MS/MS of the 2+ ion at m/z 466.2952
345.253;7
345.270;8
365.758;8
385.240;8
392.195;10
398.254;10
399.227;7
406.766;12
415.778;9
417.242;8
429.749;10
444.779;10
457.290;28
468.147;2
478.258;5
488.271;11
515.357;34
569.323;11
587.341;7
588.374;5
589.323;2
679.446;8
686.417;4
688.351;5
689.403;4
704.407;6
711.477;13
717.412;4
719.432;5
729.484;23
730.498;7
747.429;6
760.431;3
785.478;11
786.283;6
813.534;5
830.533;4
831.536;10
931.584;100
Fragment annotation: 345.253 y3, 399.227 b3-H2O, 406.766 y7-H2O 2+, 415.778 y7 2+, 417.242 b3, 457.290 precursor-H2O 2+, 488.271 b4, 515.357 y5, 569.323 b5-H2O, 587.341 b5, 686.417 b6, 729.484 y6, 785.478 b7, 830.533 y7, 931.584 precursor
Top candidate: TTK(+86.04)AVVVK
Confidence in the match: highly likely, 90%
Modified residues: hydroxyisobutyrylation on K3
Mass error: +0.9 ppm
Cleavages seen: 7 of 7
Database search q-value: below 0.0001
Protein: Keratin, type II cytoskeletal 8 (Krt8, P11679)
Position in protein: 464-471
Residues whose order the peaks leave open: none

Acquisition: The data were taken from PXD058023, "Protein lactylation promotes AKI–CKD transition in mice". The biological material was derived from Mus musculus. Conditions of this sample: material: kidney. Digestion: trypsin. The spectra were recorded on timsTOF Pro. The peak lists were processed by MaxQuant, which moves fragments of known charge to their 1+ m/z.